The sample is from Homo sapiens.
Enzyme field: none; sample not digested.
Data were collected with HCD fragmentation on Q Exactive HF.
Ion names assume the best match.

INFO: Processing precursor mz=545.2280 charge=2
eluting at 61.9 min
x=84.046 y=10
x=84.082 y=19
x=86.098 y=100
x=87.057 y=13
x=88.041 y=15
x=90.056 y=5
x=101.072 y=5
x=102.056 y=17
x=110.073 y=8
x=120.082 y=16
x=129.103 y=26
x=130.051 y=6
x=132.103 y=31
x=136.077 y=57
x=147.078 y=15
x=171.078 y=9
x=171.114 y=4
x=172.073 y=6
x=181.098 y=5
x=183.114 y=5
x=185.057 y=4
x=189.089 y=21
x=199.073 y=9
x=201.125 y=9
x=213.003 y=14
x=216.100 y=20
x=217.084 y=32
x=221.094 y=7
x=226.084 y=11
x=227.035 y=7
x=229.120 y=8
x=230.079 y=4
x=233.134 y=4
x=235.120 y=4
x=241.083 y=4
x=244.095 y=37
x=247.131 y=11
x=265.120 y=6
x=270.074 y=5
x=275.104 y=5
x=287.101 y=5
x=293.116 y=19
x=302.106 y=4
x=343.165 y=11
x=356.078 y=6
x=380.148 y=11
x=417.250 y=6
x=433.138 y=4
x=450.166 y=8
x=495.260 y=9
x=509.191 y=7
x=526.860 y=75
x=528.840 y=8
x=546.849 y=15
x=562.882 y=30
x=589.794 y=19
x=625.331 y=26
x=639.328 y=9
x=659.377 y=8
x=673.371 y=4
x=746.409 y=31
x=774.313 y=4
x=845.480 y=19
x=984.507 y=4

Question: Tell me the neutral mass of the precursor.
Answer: Neutral mass = 2 × (m/z − 1.00728) = 1088.441 Da.

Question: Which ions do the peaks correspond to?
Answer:
mz,ion
132.103,y(1)
247.131,y(2)
217.084,b(2)
380.148,b(3)
509.191,b(4)
229.120,y(2)-H2O
343.165,y(3)-H2O
199.073,b(2)-H2O
189.089,a(2)
287.101,GND internal
450.166,YGND internal
84.046,immonium E-H2O
86.098,immonium L/I
87.057,immonium N
88.041,immonium D
102.056,immonium E
136.077,immonium Y

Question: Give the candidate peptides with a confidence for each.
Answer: SEYEYGNDL
ID confidence: confident, 99%

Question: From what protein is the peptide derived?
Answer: Zinc finger protein 215 (ZNF215, Q9UL58), residues 353 to 361.